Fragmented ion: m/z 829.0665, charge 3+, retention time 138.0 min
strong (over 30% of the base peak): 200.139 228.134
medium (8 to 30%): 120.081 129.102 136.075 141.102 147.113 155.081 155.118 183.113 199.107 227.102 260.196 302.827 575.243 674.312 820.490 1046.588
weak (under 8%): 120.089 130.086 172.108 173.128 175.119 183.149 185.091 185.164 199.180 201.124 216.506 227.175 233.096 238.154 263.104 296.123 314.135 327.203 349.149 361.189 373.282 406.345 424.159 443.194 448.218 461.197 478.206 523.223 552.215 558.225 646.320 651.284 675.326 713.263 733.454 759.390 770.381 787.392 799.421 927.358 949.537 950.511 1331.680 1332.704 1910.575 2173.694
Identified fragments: y(1) = 147.113 | y(2) = 260.196 | y(3) = 373.282 | y(6) = 733.454 | y(7) = 820.490 | y(8) = 949.537 | y(9) = 1046.588 | b(2) = 228.134 | b(3) = 327.203 | y(1)-H2O = 129.102 | y(1)-NH3 = 130.086 | a(2) = 200.139 | internal PG = 155.081 | internal EP-CO = 199.107 | internal LL-CO = 199.180 | internal EP = 227.102 | internal LL = 227.175 | internal PES-H2O = 296.123 | internal PES = 314.135 | internal SFN = 349.149 | internal FNV = 361.189 | internal DGNH = 424.159 | internal SFNV = 448.218 | internal PESFN = 575.243 | internal PESFNV = 674.312 | imm. F = 120.081
Peptide: NIVDGNHQM(ox)EPGMPESFNVLLK (good)
Mods: oxidation on M9
Molecular formula: C107H169N29O35S2
Monoisotopic mass: 2484.1777 Da
Precursor error: -0.0 ppm
Share of listed intensity explained: 61%
Protein match: DNA-directed RNA polymerase subunit beta (rpoB, B4EYU9)
Residues the ladder does not order: N1-I2, D4-M13, F17-V19

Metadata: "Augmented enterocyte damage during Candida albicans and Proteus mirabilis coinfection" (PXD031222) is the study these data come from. The study covers Candida albicans and Proteus mirabilis HI4320. Conditions of this sample: strain: HI4320; medium: KBM cell culture medium; treatment: none (unconditioned medium); time: 5 h. The proteins underwent trypsin digestion. The experiment used Q Exactive HF as its mass spectrometer.